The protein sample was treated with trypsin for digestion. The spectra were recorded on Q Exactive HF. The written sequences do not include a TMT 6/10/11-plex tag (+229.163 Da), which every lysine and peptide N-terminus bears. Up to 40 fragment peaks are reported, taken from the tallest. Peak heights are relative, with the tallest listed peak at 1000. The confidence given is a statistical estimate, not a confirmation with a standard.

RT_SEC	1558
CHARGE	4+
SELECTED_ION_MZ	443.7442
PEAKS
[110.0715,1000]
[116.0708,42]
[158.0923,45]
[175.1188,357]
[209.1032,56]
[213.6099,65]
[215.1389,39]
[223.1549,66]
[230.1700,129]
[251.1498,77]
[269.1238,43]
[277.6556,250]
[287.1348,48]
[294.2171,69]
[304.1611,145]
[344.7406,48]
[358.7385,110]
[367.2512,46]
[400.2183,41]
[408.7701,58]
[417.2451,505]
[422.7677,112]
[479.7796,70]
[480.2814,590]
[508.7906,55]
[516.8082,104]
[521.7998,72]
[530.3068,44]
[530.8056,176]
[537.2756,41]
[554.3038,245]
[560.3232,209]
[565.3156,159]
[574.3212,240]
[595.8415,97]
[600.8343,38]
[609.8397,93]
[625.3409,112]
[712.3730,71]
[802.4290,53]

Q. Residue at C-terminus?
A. It is arginine (R).

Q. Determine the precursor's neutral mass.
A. 1770.948 Da; that is (m/z − 1.00728) times 4.

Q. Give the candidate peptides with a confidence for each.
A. KEQDTSAHLER - very strong

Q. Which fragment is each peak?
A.
110.0715  imm H
158.0923  y1-NH3+
175.1188  y1+
209.1032  internal AH
223.1549  internal HL-CO
230.1700  tag ion
251.1498  internal HL
277.6556  y4++
287.1348  y2-NH3+
294.2171  b1++
304.1611  y2+
358.7385  b2++
400.2183  y3-NH3+
417.2451  y3+
422.7677  b3++
480.2814  b4++
521.7998  b5-H2O++
530.8056  b5++
537.2756  y4-NH3+
554.3038  y4+
565.3156  b6-H2O++
574.3212  b6++
600.8343  b7-H2O++
609.8397  b7++
625.3409  y5+
712.3730  y6+

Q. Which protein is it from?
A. Myosin-2 (MYH2, Q8MJV1), residues 1773 to 1783 (other genes whose proteins hold it: 5).